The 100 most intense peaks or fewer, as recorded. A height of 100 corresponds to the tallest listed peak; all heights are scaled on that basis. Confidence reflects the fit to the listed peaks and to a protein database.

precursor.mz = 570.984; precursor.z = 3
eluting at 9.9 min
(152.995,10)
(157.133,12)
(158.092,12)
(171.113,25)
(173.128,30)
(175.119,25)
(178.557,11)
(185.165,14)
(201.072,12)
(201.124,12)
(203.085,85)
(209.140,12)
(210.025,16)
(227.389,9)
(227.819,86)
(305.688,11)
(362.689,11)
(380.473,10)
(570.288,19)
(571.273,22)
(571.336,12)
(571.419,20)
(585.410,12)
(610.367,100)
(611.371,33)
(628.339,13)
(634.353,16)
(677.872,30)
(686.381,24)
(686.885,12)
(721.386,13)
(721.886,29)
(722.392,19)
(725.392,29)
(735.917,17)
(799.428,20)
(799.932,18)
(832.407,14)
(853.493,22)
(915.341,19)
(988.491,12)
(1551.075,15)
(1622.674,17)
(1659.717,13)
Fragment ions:
y1 +R 175.119
y6 610.367
y6++ 305.688
y7 +D 725.392
y8 +K 853.493
y12++ 634.353
y13++ +S 677.872
y14++ +S 721.386
y16++ +GV 799.428
b2 +LG 171.113
b13++ 628.339
y1-NH3 158.092
y6 M+1 611.371
y16++ M+1 799.932
Candidate sequences:
1) LGVSSTVDVKDPGALPR - 99%
Theoretical neutral mass: 1709.9312 Da
Explained intensity: 38%
Backbone bonds with an ion: 10 of 16
Neutral mass: 1709.930 Da
Residues whose order the peaks leave open: T6-V9, P12-G13, A14-P16

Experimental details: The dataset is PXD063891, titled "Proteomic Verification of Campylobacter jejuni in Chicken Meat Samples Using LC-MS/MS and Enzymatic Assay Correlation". Conditions of this sample: material: bacterial colonies isolated from retail chicken meat; medium: selective agar, microaerobic, 37 °C; extract: whole-cell lysate, in-gel trypsin digest. Protease for the digest: trypsin. Instrument | Orbitrap Exploris 240.